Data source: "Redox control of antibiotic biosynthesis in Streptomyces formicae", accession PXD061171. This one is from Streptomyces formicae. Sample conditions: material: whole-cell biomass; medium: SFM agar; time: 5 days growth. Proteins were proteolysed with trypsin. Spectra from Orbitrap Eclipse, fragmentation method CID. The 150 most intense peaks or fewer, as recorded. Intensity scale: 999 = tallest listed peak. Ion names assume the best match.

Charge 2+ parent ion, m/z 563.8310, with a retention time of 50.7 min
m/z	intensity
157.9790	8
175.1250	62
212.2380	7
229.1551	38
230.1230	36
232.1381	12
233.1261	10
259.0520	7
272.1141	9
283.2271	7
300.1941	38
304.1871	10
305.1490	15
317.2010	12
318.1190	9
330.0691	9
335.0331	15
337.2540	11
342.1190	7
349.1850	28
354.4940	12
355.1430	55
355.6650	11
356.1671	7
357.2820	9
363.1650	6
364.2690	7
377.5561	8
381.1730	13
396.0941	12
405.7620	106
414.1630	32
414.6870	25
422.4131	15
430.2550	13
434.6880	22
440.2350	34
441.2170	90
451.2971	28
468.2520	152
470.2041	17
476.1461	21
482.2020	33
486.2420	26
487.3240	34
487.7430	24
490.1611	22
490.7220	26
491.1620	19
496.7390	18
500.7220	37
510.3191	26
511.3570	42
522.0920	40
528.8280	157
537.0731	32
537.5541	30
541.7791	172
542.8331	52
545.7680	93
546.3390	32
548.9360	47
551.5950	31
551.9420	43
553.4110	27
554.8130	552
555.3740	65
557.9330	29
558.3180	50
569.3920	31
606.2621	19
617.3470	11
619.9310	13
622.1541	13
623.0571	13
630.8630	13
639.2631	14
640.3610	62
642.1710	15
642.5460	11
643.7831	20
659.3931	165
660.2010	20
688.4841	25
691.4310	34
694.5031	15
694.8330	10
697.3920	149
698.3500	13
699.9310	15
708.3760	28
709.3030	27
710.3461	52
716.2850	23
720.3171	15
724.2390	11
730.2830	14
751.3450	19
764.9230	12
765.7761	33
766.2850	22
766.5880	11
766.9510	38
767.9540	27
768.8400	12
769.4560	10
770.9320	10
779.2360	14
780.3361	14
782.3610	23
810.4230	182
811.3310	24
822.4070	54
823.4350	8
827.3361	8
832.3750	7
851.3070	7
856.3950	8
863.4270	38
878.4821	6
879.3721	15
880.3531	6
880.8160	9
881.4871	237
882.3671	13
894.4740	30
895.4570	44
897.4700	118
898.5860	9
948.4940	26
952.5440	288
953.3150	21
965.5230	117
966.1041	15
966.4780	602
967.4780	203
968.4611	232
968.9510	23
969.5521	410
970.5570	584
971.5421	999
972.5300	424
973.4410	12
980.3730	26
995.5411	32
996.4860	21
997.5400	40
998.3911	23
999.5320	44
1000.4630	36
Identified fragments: 175.1250: y1, 317.2010: y3, 558.3180: y6, 659.3931: y7, 640.3610: b3, 697.3920: b4, 881.4871: b6, 952.5440: b7, 554.8130: parent-H2O++
Interpretation: [+304.2071]-YTAGLAAR
Confidence: leaning, 80%
Other candidates: none close
Precursor neutral mass: 1125.647 Da